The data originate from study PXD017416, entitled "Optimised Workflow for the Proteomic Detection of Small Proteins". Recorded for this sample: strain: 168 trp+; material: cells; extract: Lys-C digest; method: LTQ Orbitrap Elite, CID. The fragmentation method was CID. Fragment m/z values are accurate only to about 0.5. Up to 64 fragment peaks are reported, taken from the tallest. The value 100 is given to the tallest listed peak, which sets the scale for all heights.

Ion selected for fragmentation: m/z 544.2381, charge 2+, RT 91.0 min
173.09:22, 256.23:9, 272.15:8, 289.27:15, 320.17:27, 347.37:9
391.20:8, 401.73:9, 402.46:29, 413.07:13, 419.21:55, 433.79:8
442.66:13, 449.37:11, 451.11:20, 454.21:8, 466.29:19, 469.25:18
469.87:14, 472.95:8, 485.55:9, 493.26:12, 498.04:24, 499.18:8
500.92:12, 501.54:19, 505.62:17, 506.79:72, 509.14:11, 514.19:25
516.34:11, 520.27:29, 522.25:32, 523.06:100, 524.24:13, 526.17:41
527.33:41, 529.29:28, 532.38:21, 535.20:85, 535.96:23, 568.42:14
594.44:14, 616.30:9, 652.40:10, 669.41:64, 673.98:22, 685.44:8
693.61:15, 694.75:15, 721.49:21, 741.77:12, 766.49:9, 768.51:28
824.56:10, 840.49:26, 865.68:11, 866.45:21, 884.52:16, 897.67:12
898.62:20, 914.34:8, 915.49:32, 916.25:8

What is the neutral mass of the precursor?
By the relation M = (m/z − 1.00728) × 2, M is 1086.462 Da.

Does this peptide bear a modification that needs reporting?
Yes, the peptide carries carbamylation on the N-terminus.

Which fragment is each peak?
454.21 y4
568.42 y5 +N
669.41 y6 +T
768.51 y7 +V
915.49 y8 +F
173.09 b1 +[Carbamyl]-E
320.17 b2 +F
419.21 b3 +V
520.27 b4 +T
884.52 b7 +NSY
616.30 b5-H2O
866.45 b7-H2O
391.20 a3
535.20 precursor-H2O++

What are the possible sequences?
* [Carbamyl]-EFVTNSYQG: 90%

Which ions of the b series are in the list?
b1, b2, b3, b4 and b7.

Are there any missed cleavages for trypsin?
No site was missed.

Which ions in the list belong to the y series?
y4, y5, y6, y7 and y8.

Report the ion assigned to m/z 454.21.
m/z 454.21 is y4: the last 4 residues (SYQG), charge 1+.